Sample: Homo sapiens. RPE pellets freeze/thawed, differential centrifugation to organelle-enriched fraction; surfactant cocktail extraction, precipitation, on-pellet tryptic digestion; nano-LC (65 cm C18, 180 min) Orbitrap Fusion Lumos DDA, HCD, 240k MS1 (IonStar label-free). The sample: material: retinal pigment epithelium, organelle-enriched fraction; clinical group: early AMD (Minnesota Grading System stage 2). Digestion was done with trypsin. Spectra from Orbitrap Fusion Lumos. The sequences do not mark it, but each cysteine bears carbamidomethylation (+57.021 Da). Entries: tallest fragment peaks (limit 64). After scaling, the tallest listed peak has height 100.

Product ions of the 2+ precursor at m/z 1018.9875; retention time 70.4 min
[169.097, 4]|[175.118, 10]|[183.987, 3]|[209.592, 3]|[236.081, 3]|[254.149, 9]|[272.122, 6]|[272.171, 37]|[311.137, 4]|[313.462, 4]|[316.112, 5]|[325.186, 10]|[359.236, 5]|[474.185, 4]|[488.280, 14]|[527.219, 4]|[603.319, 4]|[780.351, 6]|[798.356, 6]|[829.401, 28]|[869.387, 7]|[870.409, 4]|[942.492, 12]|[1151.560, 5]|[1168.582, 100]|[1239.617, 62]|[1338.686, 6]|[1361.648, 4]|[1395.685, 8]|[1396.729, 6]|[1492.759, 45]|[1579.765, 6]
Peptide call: AAAEDSPGVAPELPEDEAIR, high, 98%
Modified residues: none
Precursor error: -4.6 ppm
Intensity explained: 81%
Bond coverage: 11 of 19
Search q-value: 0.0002
Species: Homo sapiens
Measured neutral mass: 2035.960 Da
Specificity: one end was not made by the enzyme
Order not fixed by the main ion series: A1-D5, P11-E12, P14-D16, A18-I19
Interpreted peaks:
[169.097, 4] [int(AP)]|[175.118, 10] [y1]|[183.987, 3] [unassigned]|[209.592, 3] [unassigned]|[236.081, 3] [unassigned]|[254.149, 9] [int(PGV)]|[272.122, 6] [int(AAE)]|[272.171, 37] [unassigned]|[311.137, 4] [unassigned]|[313.462, 4] [unassigned]|[316.112, 5] [int(AED)]|[325.186, 10] [int(PGVA)]|[359.236, 5] [y3]|[474.185, 4] [unassigned]|[488.280, 14] [y4]|[527.219, 4] [unassigned]|[603.319, 4] [unassigned]|[780.351, 6] [b9-H2O]|[798.356, 6] [b9]|[829.401, 28] [y7]|[869.387, 7] [b10]|[870.409, 4] [unassigned]|[942.492, 12] [y8]|[1151.560, 5] [y10-NH3]|[1168.582, 100] [y10]|[1239.617, 62] [y11]|[1338.686, 6] [y12]|[1361.648, 4] [unassigned]|[1395.685, 8] [y13]|[1396.729, 6] [unassigned]|[1492.759, 45] [y14]|[1579.765, 6] [y15]